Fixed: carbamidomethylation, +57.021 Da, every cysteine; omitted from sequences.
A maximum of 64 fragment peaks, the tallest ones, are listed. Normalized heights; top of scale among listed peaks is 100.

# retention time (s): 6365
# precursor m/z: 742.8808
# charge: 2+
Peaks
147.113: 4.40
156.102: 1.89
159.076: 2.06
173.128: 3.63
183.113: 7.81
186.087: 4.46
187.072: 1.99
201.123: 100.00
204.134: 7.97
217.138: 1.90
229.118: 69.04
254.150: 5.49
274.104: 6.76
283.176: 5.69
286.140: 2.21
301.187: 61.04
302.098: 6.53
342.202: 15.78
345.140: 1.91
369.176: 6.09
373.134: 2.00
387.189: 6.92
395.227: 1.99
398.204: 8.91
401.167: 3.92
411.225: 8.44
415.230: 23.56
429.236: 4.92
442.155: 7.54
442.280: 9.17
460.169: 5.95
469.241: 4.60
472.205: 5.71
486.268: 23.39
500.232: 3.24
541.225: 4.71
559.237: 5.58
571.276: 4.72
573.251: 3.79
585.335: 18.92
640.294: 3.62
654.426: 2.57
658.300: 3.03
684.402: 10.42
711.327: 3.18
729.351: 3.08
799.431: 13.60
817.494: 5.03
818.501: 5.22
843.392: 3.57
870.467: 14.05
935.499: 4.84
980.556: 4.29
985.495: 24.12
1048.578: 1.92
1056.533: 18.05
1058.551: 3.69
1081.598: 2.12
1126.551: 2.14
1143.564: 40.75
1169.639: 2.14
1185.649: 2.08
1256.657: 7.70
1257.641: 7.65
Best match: DILSADADVVANPGK
P(correct): 0.99
Backbone bonds with an ion: 13 of 14 | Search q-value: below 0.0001 | Measured neutral mass: 1483.747 Da | Order taken from the database: D1-I2
Explained peaks: y1 147.113; internal-SA 159.076; internal-AN 186.087; internal-AD 187.072; a2 201.123; y2 204.134; b2 229.118; internal-SAD 274.104; y3-H2O 283.176; internal-ADV 286.140; y3 301.187; internal-DAD 302.098; b3 342.202; internal-SADA 345.140; internal-ADAD 373.134; internal-LSAD 387.189; y4-NH3 398.204; internal-DADV 401.167; b4-H2O 411.225; y4 415.230; b4 429.236; y5-NH3 469.241; y5 486.268; y6 585.335; y7 684.402; y8 799.431; y9 870.467; y10 985.495; y11 1056.533; y12 1143.564; y13 1256.657

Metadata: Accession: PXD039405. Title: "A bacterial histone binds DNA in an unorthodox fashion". Experimental condition: organism: Bdellovibrio bacteriovorus; material: cells; extract: whole cell extract; method: Q Exactive, HCD, 120 min gradient. For digestion, trypsin was used. Fragment ions were generated by HCD.